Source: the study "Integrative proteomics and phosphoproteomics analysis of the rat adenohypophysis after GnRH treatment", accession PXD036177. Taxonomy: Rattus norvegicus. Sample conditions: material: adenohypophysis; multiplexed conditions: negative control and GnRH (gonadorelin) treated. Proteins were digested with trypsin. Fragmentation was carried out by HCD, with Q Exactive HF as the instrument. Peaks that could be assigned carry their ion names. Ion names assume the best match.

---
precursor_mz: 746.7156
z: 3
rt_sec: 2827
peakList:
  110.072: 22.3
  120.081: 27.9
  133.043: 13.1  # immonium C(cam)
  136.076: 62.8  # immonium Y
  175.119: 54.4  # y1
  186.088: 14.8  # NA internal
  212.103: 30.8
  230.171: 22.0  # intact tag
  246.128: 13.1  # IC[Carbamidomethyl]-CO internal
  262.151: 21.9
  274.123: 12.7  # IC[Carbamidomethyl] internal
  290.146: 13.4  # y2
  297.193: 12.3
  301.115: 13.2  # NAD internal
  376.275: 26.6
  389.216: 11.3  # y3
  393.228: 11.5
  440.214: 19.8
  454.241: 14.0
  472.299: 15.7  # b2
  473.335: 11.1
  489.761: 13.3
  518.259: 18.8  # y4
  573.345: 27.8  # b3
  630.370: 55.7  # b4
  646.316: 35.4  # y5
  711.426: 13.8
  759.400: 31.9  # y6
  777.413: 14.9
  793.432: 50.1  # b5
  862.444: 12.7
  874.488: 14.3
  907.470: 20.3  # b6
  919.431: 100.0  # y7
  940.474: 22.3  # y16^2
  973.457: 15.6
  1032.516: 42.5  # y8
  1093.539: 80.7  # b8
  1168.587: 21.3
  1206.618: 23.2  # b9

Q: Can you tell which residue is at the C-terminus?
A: The residue is arginine (R).

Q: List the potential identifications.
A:
* [TMT6plex]-ELTGYNADLIC[Carbamidomethyl]LQEVDR	99%

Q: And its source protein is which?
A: 2',5'-phosphodiesterase 12 (Pde12, Q6AXQ5), residues 337 to 353.

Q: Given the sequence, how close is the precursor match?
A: Theoretical m/z = 746.7140, thus error = +2.2 ppm.

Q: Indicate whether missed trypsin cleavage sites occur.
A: None were missed.

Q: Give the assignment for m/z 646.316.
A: The m/z 646.316 peak is y5, meaning the last 5 residues (QEVDR), charge 1+.